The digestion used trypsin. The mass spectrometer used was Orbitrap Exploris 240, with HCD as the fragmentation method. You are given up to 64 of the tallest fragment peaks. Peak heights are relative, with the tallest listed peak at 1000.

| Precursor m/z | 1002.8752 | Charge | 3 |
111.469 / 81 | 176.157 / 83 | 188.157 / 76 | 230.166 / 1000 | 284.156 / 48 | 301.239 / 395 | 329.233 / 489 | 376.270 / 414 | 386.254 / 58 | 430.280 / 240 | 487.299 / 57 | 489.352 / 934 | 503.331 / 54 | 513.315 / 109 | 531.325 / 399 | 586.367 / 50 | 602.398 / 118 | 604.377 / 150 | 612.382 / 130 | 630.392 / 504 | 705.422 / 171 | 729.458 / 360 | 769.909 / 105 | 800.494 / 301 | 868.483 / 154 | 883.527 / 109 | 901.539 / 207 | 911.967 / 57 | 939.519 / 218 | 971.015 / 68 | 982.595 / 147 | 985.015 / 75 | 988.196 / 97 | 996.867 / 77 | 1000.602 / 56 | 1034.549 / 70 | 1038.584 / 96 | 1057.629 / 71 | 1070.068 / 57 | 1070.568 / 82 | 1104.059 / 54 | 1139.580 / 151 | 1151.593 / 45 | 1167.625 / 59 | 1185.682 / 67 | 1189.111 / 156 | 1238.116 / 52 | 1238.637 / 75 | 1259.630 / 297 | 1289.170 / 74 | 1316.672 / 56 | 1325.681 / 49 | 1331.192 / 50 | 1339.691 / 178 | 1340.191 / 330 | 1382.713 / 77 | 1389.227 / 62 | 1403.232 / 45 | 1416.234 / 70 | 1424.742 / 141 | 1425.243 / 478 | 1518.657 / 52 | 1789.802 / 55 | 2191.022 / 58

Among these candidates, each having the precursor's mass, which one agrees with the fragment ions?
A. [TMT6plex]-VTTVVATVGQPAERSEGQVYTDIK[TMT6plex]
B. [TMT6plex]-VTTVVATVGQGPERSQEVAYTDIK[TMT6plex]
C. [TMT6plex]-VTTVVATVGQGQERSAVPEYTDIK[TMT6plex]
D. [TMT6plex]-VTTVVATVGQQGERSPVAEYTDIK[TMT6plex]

B

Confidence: 0.99
Identified fragments:
230.166,whole tag
301.239,a1
329.233,b1
376.270,y1
430.280,b2
489.352,y2
503.331,a3
513.315,b3-H2O
531.325,b3
586.367,y3-H2O
602.398,a4
604.377,y3
612.382,b4-H2O
630.392,b4
705.422,y4
729.458,b5
769.909,y11^2
800.494,b6
868.483,y5
883.527,b7-H2O
901.539,b7
939.519,y6
982.595,b8-H2O
985.015,b17^2
996.867,parent-H2O^3
1000.602,b8
1034.549,b18^2
1038.584,y7
1057.629,b9
1070.068,b19^2
1070.568,b19^2 13C
1104.059,y18^2
1139.580,y19^2
1151.593,b20^2
1167.625,y8
1185.682,b10
1189.111,y20^2
1238.637,y21^2
1259.630,b22^2
1289.170,y22^2
1339.691,y23^2
1340.191,y23^2 13C
1382.713,y10